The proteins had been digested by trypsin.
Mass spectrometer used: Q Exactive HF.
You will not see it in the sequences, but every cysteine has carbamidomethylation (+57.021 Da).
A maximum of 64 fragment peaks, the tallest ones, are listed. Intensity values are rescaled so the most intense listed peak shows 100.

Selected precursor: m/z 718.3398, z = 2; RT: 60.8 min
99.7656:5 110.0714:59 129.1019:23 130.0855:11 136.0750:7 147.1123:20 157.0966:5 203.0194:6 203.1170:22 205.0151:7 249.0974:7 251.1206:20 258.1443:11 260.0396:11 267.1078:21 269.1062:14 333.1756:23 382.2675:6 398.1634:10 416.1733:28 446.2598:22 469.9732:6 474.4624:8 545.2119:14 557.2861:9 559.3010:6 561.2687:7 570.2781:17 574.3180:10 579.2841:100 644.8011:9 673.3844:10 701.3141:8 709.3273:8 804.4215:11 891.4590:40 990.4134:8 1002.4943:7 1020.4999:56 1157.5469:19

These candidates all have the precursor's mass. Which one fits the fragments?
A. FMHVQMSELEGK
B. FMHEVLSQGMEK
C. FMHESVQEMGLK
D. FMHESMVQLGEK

Choose D, FMHESMVQLGEK.

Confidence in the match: 99%
What each peak is:
m/z 147.1123: y1
m/z 333.1756: y3
m/z 446.2598: y4
m/z 574.3180: y5
m/z 673.3844: y6
m/z 804.4215: y7
m/z 891.4590: y8
m/z 1020.4999: y9
m/z 1157.5469: y10
m/z 579.2841: y10^2+
m/z 644.8011: y11^2+
m/z 416.1733: b3
m/z 545.2119: b4
m/z 990.4134: b8
m/z 129.1019: y1-H2O
m/z 130.0855: y1-NH3
m/z 258.1443: y2-H2O
m/z 557.2861: y5-NH3
m/z 1002.4943: y9-H2O
m/z 570.2781: y10-H2O^2+
m/z 398.1634: b3-H2O
m/z 251.1206: a2
m/z 709.3273: p-H2O^2+
m/z 249.0974: HE-H2O internal
m/z 267.1078: HE internal
m/z 269.1062: MH internal
m/z 110.0714: Imm-H